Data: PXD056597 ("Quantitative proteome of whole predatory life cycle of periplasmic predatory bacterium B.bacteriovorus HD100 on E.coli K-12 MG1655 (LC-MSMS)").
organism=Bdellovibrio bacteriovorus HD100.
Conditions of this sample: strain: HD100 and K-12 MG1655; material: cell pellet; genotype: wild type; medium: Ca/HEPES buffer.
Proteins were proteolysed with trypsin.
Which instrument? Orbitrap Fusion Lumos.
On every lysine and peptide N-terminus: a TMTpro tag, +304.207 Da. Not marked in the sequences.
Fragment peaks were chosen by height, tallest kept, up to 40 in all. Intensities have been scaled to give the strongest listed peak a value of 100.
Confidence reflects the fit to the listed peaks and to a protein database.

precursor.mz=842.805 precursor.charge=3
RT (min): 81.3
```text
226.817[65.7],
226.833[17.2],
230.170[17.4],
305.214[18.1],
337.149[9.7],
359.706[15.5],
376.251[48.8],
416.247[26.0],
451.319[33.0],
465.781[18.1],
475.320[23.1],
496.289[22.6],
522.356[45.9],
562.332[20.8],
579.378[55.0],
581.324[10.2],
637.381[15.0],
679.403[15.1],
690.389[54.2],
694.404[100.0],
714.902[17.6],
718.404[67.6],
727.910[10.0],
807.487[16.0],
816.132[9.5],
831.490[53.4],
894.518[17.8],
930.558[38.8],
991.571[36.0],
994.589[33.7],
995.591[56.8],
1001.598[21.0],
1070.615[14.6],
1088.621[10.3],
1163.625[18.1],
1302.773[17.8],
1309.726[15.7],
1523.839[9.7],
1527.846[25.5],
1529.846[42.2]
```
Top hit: AVQDLVASLM[+15.9949]TSPSINGAK
Est. probability: 99%
Modified residues: oxidation on M10; Chemical formula: C97[13C]14H190N24[15N]4O35S; Backbone bonds with an ion: 10 of 18; From protein: Penicillin-binding protein activator LpoB (Bd0220, Q6MR79); Organism: Bdellovibrio bacteriovorus; Neutral mass: 2525.393 Da
Ions assigned:
305.214 cleaved tag
376.251 b1
451.319 y1
475.320 b2
522.356 y2
579.378 y3
581.324 y9-NH3²⁺
718.404 b4
831.490 b5
930.558 b6
1001.598 b7
1070.615 b8-H2O
1088.621 b8